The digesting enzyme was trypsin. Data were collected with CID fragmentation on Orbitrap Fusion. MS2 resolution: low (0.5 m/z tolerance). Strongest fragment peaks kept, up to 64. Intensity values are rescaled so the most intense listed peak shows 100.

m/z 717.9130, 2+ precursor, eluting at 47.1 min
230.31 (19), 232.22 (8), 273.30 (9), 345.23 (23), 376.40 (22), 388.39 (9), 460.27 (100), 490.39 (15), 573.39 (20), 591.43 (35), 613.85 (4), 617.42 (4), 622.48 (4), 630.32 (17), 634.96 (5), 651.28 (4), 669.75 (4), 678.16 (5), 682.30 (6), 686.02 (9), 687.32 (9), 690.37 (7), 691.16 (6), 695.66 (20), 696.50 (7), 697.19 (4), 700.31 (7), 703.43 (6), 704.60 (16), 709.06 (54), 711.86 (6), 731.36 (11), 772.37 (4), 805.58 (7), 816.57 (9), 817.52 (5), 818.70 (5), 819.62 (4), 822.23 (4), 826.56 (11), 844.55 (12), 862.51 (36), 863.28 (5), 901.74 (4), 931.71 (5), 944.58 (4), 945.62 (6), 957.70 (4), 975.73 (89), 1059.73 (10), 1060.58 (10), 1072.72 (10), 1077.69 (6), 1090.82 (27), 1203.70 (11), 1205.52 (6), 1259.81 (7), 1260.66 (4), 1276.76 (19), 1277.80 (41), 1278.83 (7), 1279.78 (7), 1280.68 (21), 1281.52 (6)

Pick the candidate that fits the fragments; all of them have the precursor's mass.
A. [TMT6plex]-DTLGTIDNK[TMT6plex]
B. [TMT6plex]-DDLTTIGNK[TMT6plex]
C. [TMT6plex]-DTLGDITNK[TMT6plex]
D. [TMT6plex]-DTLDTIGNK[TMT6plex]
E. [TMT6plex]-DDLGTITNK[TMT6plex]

Option E.

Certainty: 99%
Assigned peaks: 345.23 (b1), 376.40 (y1), 460.27 (b2), 490.39 (y2), 573.39 (b3), 591.43 (y3), 630.32 (b4), 703.43 (a5), 704.60 (y4), 709.06 (prec-H2O²⁺), 731.36 (b5), 805.58 (y5), 816.57 (a6), 826.56 (b6-H2O), 844.55 (b6), 862.51 (y6), 945.62 (b7), 957.70 (y7-H2O), 975.73 (y7), 1059.73 (b8), 1072.72 (y8-H2O), 1090.82 (y8)